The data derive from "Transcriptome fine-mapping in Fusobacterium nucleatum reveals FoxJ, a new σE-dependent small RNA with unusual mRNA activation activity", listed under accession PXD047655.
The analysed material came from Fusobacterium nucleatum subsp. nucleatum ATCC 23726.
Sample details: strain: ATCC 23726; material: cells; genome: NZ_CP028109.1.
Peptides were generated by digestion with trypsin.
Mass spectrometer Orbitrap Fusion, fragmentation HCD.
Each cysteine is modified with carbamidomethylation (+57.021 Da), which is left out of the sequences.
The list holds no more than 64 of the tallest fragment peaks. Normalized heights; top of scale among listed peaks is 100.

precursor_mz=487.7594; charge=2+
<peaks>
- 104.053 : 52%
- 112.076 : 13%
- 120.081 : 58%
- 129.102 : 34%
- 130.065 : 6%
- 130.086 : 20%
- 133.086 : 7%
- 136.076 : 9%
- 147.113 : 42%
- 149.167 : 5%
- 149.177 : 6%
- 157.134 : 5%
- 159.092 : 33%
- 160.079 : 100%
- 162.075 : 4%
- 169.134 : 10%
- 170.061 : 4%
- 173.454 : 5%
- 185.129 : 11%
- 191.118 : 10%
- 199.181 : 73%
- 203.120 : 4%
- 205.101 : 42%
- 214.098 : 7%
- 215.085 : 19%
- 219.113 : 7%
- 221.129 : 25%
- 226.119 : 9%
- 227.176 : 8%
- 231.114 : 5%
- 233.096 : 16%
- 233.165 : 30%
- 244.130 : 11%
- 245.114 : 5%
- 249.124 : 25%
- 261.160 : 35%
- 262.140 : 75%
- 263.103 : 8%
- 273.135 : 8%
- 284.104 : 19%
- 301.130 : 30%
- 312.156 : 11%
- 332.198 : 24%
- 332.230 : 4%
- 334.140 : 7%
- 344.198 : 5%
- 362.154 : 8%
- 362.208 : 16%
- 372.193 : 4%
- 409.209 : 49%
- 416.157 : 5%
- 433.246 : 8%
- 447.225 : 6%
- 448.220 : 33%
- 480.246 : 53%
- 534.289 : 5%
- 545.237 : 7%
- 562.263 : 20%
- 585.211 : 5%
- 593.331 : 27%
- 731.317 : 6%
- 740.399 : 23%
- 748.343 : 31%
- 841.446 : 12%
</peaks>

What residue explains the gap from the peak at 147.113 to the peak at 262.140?
Observed 115.027, residue mass 115.027, matched to aspartate (D).

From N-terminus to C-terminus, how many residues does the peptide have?
A total of 7 residues.

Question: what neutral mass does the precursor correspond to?
973.504 Da, where the mass equals 2 times (m/z − 1.00728).

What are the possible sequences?
  LIWNWDK (99%)

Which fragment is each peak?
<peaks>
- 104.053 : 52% ?
- 112.076 : 13% ?
- 120.081 : 58% ?
- 129.102 : 34% y1-18
- 130.065 : 6% ?
- 130.086 : 20% y1-17
- 133.086 : 7% ?
- 136.076 : 9% ?
- 147.113 : 42% y1
- 149.167 : 5% ?
- 149.177 : 6% ?
- 157.134 : 5% ?
- 159.092 : 33% imm W
- 160.079 : 100% ?
- 162.075 : 4% ?
- 169.134 : 10% ?
- 170.061 : 4% ?
- 173.454 : 5% ?
- 185.129 : 11% ?
- 191.118 : 10% ?
- 199.181 : 73% a2
- 203.120 : 4% ?
- 205.101 : 42% ?
- 214.098 : 7% ?
- 215.085 : 19% ?
- 219.113 : 7% ?
- 221.129 : 25% ?
- 226.119 : 9% ?
- 227.176 : 8% b2
- 231.114 : 5% ?
- 233.096 : 16% ?
- 233.165 : 30% ?
- 244.130 : 11% y2-18
- 245.114 : 5% y2-17
- 249.124 : 25% ?
- 261.160 : 35% ?
- 262.140 : 75% y2
- 263.103 : 8% ?
- 273.135 : 8% ?
- 284.104 : 19% ?
- 301.130 : 30% ?
- 312.156 : 11% ?
- 332.198 : 24% ?
- 332.230 : 4% ?
- 334.140 : 7% ?
- 344.198 : 5% ?
- 362.154 : 8% ?
- 362.208 : 16% ?
- 372.193 : 4% ?
- 409.209 : 49% ?
- 416.157 : 5% int NWD
- 433.246 : 8% ?
- 447.225 : 6% ?
- 448.220 : 33% y3
- 480.246 : 53% ?
- 534.289 : 5% ?
- 545.237 : 7% y4-17
- 562.263 : 20% y4
- 585.211 : 5% ?
- 593.331 : 27% ?
- 731.317 : 6% y5-17
- 740.399 : 23% ?
- 748.343 : 31% y5
- 841.446 : 12% ?
</peaks>
Likely interfering peptide: MTFLAFDK [z=2] - b2 233.096, y3 409.209, y4 480.246, y5 593.331, y6 740.399, y7 841.446